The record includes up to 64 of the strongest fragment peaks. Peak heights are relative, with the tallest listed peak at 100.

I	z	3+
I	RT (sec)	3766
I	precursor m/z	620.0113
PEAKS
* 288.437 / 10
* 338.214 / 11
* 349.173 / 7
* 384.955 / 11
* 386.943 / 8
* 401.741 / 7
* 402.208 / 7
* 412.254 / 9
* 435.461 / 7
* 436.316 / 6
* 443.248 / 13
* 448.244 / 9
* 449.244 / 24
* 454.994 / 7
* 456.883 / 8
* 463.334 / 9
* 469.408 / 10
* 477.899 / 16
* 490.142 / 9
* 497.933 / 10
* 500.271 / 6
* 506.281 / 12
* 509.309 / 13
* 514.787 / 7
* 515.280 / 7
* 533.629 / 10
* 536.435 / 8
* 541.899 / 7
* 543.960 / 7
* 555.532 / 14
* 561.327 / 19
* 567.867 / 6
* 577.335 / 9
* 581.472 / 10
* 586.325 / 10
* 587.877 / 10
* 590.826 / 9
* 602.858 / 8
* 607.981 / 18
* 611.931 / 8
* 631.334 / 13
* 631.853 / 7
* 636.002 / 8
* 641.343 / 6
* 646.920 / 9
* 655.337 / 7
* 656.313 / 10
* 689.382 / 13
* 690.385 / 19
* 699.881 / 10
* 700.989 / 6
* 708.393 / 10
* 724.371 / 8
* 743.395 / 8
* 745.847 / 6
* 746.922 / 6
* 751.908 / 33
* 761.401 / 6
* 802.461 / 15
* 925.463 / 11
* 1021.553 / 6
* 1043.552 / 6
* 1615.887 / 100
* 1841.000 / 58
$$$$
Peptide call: ELLSGEKEGLLQLVSDK
ID confidence: confident
PTMs: none
Precursor mass error: +1.4 ppm
Cleavages seen: 9 of 16
Precursor neutral mass: 1857.012 Da
Labelled peaks: b3-H2O at 338.214 | y3 at 349.173 | y7++ at 401.741 | GLLQ internal at 412.254 | b4 at 443.248 | y4 at 448.244 | b5 at 500.271 | y5 at 561.327 | y6 at 689.382 | y13-NH3++ at 699.881 | y13++ at 708.393 | y14-NH3++ at 743.395 | b14-NH3++ at 746.922 | y14++ at 751.908 | y7 at 802.461 | b9-H2O at 925.463 | y15 at 1615.887

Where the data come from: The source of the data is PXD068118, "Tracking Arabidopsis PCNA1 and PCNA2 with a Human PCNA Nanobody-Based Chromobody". Sample from Arabidopsis thaliana. Experimental condition: material: flower buds; genotype: pPCNA1-PCNA1-TagRFP expressing; treatment: pull-down with RFP-Trap; extract: formaldehyde cross-linked RFP-Trap immunoprecipitate. Enzyme used for proteolysis: trypsin. Measurements were performed with timsTOF Pro 2 as the instrument.